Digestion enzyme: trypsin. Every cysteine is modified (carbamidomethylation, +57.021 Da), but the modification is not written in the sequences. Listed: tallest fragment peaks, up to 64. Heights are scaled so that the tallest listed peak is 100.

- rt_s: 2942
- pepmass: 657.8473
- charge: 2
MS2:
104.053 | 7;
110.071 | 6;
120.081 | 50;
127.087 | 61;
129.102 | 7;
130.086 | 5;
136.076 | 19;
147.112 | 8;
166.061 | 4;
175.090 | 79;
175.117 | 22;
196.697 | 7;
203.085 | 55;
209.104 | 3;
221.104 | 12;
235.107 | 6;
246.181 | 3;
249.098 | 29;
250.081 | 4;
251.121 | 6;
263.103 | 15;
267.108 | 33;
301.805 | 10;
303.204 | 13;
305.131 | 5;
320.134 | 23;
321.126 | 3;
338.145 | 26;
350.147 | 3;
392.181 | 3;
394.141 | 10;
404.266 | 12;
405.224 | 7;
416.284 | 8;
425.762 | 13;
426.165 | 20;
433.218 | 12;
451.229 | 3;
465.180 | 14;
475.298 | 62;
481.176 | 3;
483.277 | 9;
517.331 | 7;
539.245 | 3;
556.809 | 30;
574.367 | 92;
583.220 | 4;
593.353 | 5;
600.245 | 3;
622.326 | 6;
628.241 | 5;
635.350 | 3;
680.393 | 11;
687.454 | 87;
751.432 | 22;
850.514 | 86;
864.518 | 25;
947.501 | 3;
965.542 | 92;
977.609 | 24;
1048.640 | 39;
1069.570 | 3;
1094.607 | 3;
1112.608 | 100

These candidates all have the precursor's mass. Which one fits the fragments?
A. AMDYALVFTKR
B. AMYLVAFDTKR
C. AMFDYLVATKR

Answer: C (AMFDYLVATKR). b and y ion matches: 7 for A, 6 for B and 16 for C.

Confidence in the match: very strong, 99%
Matched peaks:
m/z 175.117: y1+ +R
m/z 404.266: y3+ +TK
m/z 475.298: y4+ +A
m/z 574.367: y5+ +V
m/z 687.454: y6+ +L
m/z 850.514: y7+ +Y
m/z 425.762: y7++
m/z 965.542: y8+ +D
m/z 483.277: y8++
m/z 1112.608: y9+ +F
m/z 556.809: y9++
m/z 622.326: y10++ +M
m/z 203.085: b2+ +AM
m/z 350.147: b3+ +F
m/z 465.180: b4+ +D
m/z 628.241: b5+ +Y
m/z 1094.607: y9-H2O+
m/z 175.090: a2+
m/z 600.245: a5+
m/z 235.107: FD-CO internal
m/z 263.103: FD internal
m/z 392.181: DYL internal
m/z 394.141: MFD internal
m/z 426.165: FDY internal
m/z 104.053: Imm-M
m/z 120.081: Imm-F
m/z 136.076: Imm-Y
Probably mixed in: EHALLAYTLGVK/2 at m/z 657.87, with y1+ 147.112, y2+ 246.181, b2+ 267.108, y3+ 303.204, b3+ 338.145, y4+ 416.284, b4+ 451.229, y5+ 517.331, b6+ 635.350, y6+ 680.393, y7+ 751.432, y8+ 864.518, y9+ 977.609, y10+ 1048.640, b10+ 1069.570